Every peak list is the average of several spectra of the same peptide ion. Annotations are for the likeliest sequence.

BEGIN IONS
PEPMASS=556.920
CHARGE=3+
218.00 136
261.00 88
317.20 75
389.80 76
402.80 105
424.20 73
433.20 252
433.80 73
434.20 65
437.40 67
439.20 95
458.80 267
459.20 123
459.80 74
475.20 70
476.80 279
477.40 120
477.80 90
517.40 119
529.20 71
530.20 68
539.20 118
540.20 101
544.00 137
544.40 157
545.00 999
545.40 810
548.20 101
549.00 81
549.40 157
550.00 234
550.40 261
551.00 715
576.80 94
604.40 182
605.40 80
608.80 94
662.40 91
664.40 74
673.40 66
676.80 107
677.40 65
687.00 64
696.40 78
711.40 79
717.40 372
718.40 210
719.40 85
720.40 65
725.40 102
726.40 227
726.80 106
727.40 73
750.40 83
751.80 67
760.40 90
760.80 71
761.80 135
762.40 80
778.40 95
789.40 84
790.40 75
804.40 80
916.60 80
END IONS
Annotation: y3 +VAK (317.20), y5 +EA (517.40), y6 +M[Oxidation] (664.40), y7 +N (778.40), y7++ (389.80), y8++ +S (433.20), y9++ +S (476.80), b2 +ME (261.00), b5 +IDD (604.40), b6 +L (717.40), b7 +S (804.40), b7++ (402.80), b10++ +SNM[Oxidation] (576.80), b12++ +EA (676.80), b13++ +V (726.40), b14++ +A (761.80), b8-H2O++ (437.40), p-H2O+++ (551.00), b5 isotope (605.40), b6 isotope (718.40)
Likeliest peptide: MEIDDLSSNM[Oxidation]EAVAK
Confidence: very high, 99%
Alternative assignments: n/a
Mods: oxidation on M10
Elemental formula: C67H113N17O28S2
Calculated mass: 1667.7382 Da
Cleavages seen: 10 of 14
Order not fixed by the main ion series: M1-E2, I3-D5, E11-A12

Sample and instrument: In terms of species, the sample is from Danio rerio. The fragments were produced by CID. Fragment masses are of low resolution, good to about 0.5 m/z.